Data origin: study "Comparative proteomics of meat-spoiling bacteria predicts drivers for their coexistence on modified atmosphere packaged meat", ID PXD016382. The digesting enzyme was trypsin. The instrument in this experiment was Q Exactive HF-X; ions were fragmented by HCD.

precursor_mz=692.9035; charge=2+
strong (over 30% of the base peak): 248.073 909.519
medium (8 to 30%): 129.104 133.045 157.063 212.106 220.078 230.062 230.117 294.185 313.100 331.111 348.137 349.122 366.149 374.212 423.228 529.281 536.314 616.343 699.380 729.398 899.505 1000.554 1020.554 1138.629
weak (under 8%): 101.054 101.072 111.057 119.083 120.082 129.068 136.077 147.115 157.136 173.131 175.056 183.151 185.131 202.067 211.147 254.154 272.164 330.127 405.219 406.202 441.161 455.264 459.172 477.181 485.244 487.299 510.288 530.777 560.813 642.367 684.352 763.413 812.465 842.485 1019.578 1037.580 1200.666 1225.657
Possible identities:
* IASLTGLSIPEGAR - 90%
Precursor error: +14.6 ppm; Explained intensity: 14%; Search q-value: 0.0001; Neutral mass: 1383.792 Da; Residues the ladder does not order: I1-A2, P10-R14
Peak assignments: 529.281 [y5], 642.367 [y6], 729.398 [y7], 842.485 [y8], 899.505 [y9], 1000.554 [y10], 1200.666 [y12], 185.131 [b2], 272.164 [b3], 254.154 [b3-H2O], 157.136 [a2]
Looks chimeric with: C[Carbamidomethyl]STQPIYLEFK, charge 2, m/z 693.35; its peaks: 147.115 [y1], 248.073 [b2], 294.185 [y2], 349.122 [b3], 423.228 [y3], 477.181 [b4], 536.314 [y4], 699.380 [y5], 812.465 [y6], 909.519 [y7], 1037.580 [y8], 1138.629 [y9], 1225.657 [y10]